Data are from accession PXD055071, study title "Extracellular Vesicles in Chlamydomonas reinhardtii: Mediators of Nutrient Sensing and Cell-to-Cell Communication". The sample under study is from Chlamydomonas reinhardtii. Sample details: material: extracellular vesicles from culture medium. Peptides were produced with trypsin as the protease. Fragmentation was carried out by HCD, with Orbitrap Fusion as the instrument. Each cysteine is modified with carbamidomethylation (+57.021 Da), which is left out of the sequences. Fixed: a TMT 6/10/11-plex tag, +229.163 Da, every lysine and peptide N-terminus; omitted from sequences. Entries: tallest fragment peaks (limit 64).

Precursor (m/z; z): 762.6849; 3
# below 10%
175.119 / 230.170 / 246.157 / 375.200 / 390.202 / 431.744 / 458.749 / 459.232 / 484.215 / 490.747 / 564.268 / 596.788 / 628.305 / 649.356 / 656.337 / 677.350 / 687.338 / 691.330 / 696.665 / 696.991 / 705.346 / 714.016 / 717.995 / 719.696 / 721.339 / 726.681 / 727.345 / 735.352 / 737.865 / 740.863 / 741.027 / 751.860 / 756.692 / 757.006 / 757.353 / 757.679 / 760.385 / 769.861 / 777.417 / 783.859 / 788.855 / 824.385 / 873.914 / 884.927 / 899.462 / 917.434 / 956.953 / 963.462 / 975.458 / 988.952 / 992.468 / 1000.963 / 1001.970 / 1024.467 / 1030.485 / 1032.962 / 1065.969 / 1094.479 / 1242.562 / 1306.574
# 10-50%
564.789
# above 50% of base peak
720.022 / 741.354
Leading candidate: CSSLM[Oxidation]RPDGSTEPM[Oxidation]TEAR
Match confidence: 90%
Mods: oxidation on M5 and oxidation on M14
Molecular formula: C87[13C]4H153N26[15N]O35S3
Calculated mass: 2285.0289 Da
Precursor error: +1.7 ppm
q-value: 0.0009
Protein: Calcium-transporting ATPase (CHLRE_02g145100v5, A0A2K3E3U6)
Organism: Chlamydomonas reinhardtii
Neutral mass: 2285.033 Da
Labelled peaks: [(175.119, "y1"), (230.170, "cleaved tag"), (246.157, "y2"), (375.200, "y3"), (390.202, "b1"), (490.747, "b6 2+"), (564.268, "b3"), (596.788, "b8 2+"), (649.356, "a4"), (656.337, "y6-CH4SO"), (677.350, "b4"), (741.354, "p-CH4SO 3+"), (757.006, "p-NH3 3+"), (760.385, "b5-CH4SO"), (783.859, "b12 2+"), (824.385, "b5"), (963.462, "b6-NH3"), (1030.485, "y10-CH4SO"), (1094.479, "y10"), (1242.562, "y12-CH4SO")]